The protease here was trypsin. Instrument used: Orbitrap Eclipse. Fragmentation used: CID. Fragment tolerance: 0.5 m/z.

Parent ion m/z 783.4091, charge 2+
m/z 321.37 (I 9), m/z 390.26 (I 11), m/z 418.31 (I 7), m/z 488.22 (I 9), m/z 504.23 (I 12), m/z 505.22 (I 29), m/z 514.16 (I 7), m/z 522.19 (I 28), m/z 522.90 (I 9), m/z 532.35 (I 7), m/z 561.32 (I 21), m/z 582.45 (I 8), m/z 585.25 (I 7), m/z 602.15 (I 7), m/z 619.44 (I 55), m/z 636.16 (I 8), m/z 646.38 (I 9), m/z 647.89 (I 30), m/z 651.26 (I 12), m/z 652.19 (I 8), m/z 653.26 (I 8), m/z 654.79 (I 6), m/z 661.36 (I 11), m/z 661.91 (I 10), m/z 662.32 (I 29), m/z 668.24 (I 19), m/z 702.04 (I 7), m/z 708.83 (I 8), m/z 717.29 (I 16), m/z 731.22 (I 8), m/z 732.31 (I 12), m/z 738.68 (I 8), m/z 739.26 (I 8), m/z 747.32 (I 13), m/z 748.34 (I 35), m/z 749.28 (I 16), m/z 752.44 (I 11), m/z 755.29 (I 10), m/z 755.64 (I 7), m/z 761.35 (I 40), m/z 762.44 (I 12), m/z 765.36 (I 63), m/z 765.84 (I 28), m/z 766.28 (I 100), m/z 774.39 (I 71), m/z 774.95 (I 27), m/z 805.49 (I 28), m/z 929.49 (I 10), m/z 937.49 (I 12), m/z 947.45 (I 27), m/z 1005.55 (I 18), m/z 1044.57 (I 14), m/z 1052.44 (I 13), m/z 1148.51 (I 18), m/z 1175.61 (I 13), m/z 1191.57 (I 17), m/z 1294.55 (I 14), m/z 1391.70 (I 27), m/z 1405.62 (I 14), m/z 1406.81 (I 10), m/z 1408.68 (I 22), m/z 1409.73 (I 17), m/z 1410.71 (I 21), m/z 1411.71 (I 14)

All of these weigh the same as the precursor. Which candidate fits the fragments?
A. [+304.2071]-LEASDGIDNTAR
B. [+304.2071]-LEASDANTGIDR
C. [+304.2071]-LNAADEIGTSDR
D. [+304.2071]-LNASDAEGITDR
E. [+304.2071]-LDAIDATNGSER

D, which is [+304.2071]-LNASDAEGITDR. For the b and y ions, the match counts are 3 for A, 5 for B, 5 for C, 10 for D and 5 for E.

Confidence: 0.95
Marked peaks: a1 = 390.26, b1 = 418.31, y4 = 504.23, b2 = 532.35, y5 = 561.32, b3-H2O = 585.25, y7 = 761.35, y7 iso1 = 762.44, p-H2O^2 = 774.39, b5 = 805.49, b7 = 1005.55, b8-H2O = 1044.57, y11 = 1148.51, b9 = 1175.61, b11 = 1391.70